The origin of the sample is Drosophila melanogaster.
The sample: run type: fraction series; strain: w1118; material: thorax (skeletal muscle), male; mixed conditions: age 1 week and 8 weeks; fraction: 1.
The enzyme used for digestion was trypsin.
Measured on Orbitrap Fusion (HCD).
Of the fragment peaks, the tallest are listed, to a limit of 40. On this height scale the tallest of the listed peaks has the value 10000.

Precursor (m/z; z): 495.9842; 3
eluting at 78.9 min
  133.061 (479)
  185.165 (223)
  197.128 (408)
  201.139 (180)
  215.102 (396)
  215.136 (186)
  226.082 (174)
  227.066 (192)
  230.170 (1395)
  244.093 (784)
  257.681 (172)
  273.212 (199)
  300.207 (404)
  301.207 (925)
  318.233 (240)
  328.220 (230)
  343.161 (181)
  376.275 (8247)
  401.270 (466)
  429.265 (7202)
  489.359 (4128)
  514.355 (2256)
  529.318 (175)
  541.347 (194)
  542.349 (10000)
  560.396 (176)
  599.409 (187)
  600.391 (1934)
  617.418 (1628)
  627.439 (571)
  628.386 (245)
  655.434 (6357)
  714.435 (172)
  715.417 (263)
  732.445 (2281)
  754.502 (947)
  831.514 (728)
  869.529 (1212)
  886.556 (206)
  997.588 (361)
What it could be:
#1 [TMT6plex]-AQILVDQIK[TMT6plex] | 99%
PTMs: a TMT 6/10/11-plex tag on the N-terminus and a TMT 6/10/11-plex tag on K9
Chemical formula: C62[13C]8H122N14[15N]2O18
Theoretical neutral mass: 1484.9332 Da
Error: -1.6 ppm
Explained intensity: 93%
From protein: Muscle-specific protein 300 kDa (Msp300, M9MRD1)
Organism: Drosophila melanogaster
Measured neutral mass: 1484.931 Da
Order not shown by the fragments: none
Fragment annotation:
215.102 internal-VD
230.170 tag ion
244.093 internal-DQ
273.212 a1
301.207 b1
343.161 internal-VDQ
376.275 y1
401.270 a2
429.265 b2
489.359 y2
514.355 a3
542.349 b3
599.409 y3-18
600.391 y3-17
617.418 y3
627.439 a4
655.434 b4
714.435 y4-18
715.417 y4-17
732.445 y4
754.502 b5
831.514 y5
869.529 b6
997.588 b7